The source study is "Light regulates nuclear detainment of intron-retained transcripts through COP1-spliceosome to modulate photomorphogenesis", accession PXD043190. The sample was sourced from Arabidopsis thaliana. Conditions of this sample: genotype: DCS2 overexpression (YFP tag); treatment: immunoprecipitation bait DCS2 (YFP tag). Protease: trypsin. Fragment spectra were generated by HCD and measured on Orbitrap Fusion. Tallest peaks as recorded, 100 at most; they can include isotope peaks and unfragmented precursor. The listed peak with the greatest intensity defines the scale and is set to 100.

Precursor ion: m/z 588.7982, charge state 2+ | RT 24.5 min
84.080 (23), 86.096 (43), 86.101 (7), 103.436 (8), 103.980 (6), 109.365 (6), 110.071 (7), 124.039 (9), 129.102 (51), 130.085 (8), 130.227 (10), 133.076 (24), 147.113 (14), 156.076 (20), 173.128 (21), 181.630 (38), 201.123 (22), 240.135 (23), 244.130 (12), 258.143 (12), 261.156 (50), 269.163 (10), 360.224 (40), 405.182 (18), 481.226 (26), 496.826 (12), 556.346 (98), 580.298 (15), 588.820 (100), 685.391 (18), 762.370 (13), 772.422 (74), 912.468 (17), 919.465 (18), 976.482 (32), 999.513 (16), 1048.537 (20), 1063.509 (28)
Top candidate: LSGM[+15.9949]SEPVVNK 99%
Elemental formula: C49H85N13O18S; Monoisotopic mass: 1175.5856 Da; Bond coverage: 9 of 10; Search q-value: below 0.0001; Observed mass: 1175.582 Da; Order not fixed by the main ion series: P7-V8
Fragment matches:
84.080  K-NH3 immonium
86.096  L/I immonium
129.102  y1-H2O
130.085  y1-NH3
147.113  y1
173.128  a2
201.123  b2
240.135  b3-H2O
244.130  y2-NH3
258.143  b3
261.156  y2
360.224  y3
405.182  b4
556.346  y5
685.391  y6
772.422  y7
919.465  y8
976.482  y9
999.513  y10-CH4SO
1063.509  y10